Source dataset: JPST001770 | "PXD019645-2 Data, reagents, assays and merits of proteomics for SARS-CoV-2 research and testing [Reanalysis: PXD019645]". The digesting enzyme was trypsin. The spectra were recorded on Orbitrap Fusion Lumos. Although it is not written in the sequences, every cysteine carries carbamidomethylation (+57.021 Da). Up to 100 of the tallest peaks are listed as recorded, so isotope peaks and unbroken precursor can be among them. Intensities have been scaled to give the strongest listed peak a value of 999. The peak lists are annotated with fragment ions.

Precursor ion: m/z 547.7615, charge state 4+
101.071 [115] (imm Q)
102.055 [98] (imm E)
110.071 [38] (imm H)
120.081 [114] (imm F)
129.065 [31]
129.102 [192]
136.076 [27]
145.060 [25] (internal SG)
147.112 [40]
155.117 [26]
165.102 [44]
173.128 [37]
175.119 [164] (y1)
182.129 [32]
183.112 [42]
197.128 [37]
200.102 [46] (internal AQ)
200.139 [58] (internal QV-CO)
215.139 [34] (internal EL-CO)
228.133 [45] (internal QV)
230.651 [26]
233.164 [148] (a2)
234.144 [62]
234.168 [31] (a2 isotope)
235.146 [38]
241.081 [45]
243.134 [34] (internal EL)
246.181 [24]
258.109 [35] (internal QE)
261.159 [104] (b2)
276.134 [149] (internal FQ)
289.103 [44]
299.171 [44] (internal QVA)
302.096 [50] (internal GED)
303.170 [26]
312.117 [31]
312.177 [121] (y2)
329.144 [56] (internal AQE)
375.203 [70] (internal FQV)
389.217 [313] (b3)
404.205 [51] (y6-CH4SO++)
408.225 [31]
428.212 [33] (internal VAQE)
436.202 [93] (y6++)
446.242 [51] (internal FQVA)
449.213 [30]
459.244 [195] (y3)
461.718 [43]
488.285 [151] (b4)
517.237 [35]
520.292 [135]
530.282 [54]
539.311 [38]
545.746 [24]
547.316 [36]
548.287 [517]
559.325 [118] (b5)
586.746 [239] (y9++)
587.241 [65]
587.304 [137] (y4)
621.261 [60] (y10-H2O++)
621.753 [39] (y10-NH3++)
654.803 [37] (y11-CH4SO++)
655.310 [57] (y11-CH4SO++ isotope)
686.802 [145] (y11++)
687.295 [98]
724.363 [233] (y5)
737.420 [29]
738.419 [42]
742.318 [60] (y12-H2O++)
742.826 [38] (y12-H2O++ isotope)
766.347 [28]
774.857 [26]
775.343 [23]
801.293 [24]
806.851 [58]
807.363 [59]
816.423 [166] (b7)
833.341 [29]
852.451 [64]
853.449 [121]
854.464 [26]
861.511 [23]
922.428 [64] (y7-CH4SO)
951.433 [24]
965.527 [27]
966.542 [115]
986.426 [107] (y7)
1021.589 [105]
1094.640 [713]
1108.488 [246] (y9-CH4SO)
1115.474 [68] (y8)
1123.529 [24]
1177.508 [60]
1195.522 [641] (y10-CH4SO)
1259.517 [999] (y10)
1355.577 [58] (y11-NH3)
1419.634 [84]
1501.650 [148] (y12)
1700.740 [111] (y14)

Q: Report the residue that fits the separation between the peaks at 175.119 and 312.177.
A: The gap comes to 137.058. The residue that fits is histidine (H), residue mass 137.059.

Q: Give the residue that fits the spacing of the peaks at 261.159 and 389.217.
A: Spacing 128.058 -> glutamine (Q), residue mass 128.059.

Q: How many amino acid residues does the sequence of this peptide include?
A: 18 residues in total.

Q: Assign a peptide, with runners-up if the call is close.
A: IFQVAQELSGEDM(ox)HQFHR (very strong)

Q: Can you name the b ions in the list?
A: b2, b3, b4, b5 and b7.